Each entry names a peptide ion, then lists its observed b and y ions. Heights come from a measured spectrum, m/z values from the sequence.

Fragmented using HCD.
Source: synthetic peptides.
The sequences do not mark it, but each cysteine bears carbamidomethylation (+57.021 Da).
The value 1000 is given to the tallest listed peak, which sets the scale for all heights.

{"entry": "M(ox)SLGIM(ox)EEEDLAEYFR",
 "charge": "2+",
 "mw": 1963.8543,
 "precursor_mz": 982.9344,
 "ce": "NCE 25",
 "productMz": [175.119, 235.075, 322.187, 348.159, 405.180, 485.251, 518.264, 614.293, 665.300, 685.330, 724.306, 780.848, 794.342, 798.414, 809.359, 865.901, 909.417, 913.441, 923.385, 1042.484, 1167.454, 1171.527, 1280.538, 1300.569, 1351.576, 1447.605, 1480.618, 1560.689, 1617.710, 1730.794],
 "h": [149, 362, 225, 492, 217, 415, 252, 319, 117, 455, 44, 62, 34, 213, 58, 563, 31, 208, 61, 263, 64, 325, 39, 511, 111, 1000, 110, 145, 754, 43],
 "ann": ["y1", "b2", "y2", "b3", "b4", "y3", "b5", "y4", "b6", "y5", "y11^2", "y12^2", "b7", "y6", "y13^2", "y14^2", "y15^2", "y7", "b8", "y8", "b10", "y9", "b11", "y10", "b12", "y11", "b13", "y12", "y13", "y14"]}

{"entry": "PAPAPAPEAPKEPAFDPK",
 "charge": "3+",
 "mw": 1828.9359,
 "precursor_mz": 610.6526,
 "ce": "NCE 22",
 "productMz": [147.113, 169.097, 244.166, 266.150, 337.187, 505.277, 514.774, 550.293, 578.803, 602.330, 663.340, 674.351, 731.372, 747.385, 782.904, 793.896, 831.430, 866.949],
 "h": [19, 655, 602, 20, 156, 26, 22, 55, 24, 58, 43, 24, 47, 564, 65, 408, 1000, 74],
 "ann": ["y1", "b2", "y2", "b3", "b4", "b6", "y9^2", "y10^2", "b12^2", "b7", "y12^2", "y6", "b8", "y14^2", "y15^2", "b16^2", "y16^2", "y17^2"]}

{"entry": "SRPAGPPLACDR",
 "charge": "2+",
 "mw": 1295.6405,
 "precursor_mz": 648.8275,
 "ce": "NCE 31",
 "productMz": [175.119, 244.140, 290.146, 332.182, 412.230, 414.705, 443.216, 469.252, 527.261, 731.350, 776.441, 828.403, 847.478, 885.425, 956.462, 1007.509, 1053.515, 1122.536],
 "h": [395, 462, 22, 26, 25, 84, 20, 76, 289, 31, 64, 107, 118, 130, 29, 23, 1000, 419],
 "ann": ["y1", "b2", "y2", "b7^2", "b4", "y7^2", "y8^2", "b5", "y10^2", "y6", "b8", "y7", "b9", "y8", "y9", "b10", "y10", "b11"]}

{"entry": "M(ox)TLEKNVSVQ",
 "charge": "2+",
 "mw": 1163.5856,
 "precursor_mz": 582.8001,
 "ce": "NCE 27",
 "productMz": [147.076, 246.145, 249.090, 333.177, 362.174, 367.181, 416.715, 432.245, 458.759, 460.231, 491.217, 509.282, 509.766, 546.288, 619.312, 674.383, 733.355, 803.426, 832.423, 916.510, 919.455, 1017.557, 1018.524],
 "h": [1000, 292, 225, 49, 73, 5, 31, 14, 8, 95, 57, 6, 34, 9, 18, 63, 41, 122, 140, 134, 225, 31, 244],
 "ann": ["y1", "y2", "b2", "y3", "b3", "b6^2", "b7^2", "y4", "y8^2", "b8^2", "b4", "y9^2", "b9^2", "y5", "b5", "y6", "b6", "y7", "b7", "y8", "b8", "y9", "b9"]}

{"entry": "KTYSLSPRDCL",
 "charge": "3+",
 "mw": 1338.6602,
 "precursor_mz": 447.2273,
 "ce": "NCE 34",
 "productMz": [132.102, 230.150, 292.133, 330.660, 340.684, 374.176, 389.211, 393.213, 480.245, 524.775, 563.261, 593.329, 604.790, 660.313, 747.345],
 "h": [313, 58, 19, 118, 27, 16, 20, 51, 262, 45, 64, 292, 82, 1000, 226],
 "ann": ["y1", "b2", "y2", "y5^2", "b6^2", "y6^2", "b7^2", "b3", "b4", "b9^2", "y4", "b5", "b10^2", "y5", "y6"]}

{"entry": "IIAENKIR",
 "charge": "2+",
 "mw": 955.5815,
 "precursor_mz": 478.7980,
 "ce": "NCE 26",
 "productMz": [175.119, 227.175, 265.674, 288.203, 298.213, 330.195, 365.714, 416.298, 422.256, 530.341, 541.298, 659.383, 669.393, 730.421, 782.477, 843.505],
 "h": [114, 196, 9, 21, 30, 4, 267, 21, 275, 85, 7, 128, 3, 1000, 9, 105],
 "ann": ["y1", "b2", "y4^2", "y2", "b3", "y5^2", "y6^2", "y3", "y7^2", "y4", "b5", "y5", "b6", "y6", "b7", "y7"]}

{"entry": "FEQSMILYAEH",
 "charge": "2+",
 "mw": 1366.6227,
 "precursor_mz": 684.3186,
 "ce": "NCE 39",
 "productMz": [156.077, 277.118, 285.119, 356.156, 405.177, 492.209, 519.220, 632.304, 745.388, 876.428],
 "h": [1000, 143, 138, 236, 41, 17, 160, 114, 34, 26],
 "ann": ["y1", "b2", "y2", "y3", "b3", "b4", "y4", "y5", "y6", "y7"]}